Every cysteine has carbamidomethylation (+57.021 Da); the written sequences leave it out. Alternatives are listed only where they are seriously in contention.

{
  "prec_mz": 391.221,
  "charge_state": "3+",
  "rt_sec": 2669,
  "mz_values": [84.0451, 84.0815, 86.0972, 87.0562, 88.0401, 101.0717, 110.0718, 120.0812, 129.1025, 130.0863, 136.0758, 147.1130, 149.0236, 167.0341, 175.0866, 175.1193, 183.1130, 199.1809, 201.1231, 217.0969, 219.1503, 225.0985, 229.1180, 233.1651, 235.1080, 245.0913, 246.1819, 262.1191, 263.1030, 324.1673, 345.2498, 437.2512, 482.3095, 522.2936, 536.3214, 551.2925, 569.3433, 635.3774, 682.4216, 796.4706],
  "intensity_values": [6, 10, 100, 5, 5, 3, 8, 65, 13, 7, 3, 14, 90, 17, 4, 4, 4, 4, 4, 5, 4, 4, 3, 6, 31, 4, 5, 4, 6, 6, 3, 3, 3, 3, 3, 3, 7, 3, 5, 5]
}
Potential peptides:
1. IDFNLSHVVK, secure, 99%
Molecular formula: C54H86N14O15
Calculated mass: 1170.6397 Da
Neutral mass: 1170.641 Da
Stretches of unproven order: I1-D2
Interpreted peaks: immonium L/I (86.0972), immonium F (120.0812), internal DF-CO (235.1080), y1 (147.1130), y1-H2O (129.1025), immonium K-NH3 (84.0815), immonium H (110.0718), y1-NH3 (130.0863), y5 (569.3433), internal DF (263.1030), internal SHV (324.1673), immonium D (88.0401), y7 (796.4706), y6 (682.4216), immonium N (87.0562), y2 (246.1819), a2 (201.1231), internal FN (262.1191), internal SH (225.0985), y4 (482.3095), b2 (229.1180), internal LSHV (437.2512), y3 (345.2498)

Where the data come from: The peptides result from digestion with trypsin. Fragmentation type: HCD.